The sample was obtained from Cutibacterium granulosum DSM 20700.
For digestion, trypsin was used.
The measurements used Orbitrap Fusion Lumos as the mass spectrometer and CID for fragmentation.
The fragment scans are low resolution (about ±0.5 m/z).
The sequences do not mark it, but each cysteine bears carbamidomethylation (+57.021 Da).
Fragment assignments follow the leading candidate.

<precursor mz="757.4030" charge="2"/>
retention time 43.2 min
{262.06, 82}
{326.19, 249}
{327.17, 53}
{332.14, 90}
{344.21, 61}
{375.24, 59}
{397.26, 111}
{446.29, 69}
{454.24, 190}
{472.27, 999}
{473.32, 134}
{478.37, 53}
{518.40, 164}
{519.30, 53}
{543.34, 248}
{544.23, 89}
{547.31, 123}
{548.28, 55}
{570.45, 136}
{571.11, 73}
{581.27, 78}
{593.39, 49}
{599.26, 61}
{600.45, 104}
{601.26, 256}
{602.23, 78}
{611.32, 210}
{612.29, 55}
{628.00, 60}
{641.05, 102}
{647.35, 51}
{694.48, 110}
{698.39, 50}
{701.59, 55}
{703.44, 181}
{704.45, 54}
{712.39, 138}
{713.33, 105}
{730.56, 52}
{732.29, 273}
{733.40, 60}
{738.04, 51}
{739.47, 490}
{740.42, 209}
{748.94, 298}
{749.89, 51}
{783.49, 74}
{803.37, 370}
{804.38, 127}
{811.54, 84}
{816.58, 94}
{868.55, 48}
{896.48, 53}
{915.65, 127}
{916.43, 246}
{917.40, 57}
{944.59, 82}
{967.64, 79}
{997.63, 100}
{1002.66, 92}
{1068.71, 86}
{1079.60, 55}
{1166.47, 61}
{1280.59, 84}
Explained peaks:
y3 375.24
y4 446.29
y5 547.31
y7 703.44
y8 816.58
y9 944.59
y12++ 593.39
b7 570.45
b8 698.39
b9 811.54
b10 868.55
b11 967.64
b12 1068.71
y10-H2O 997.63
a9 783.49
y5 isotope 548.28
y7 isotope 704.45
Best match: AADAVAAQLGVTAAER (prob. 99%)
Mods: none
Chemical formula: C63H108N20O23
Matched intensity: 17%
Bonds covered: 8 of 15
Order not fixed by the main ion series: A1-A4, V5-A7, A14-R16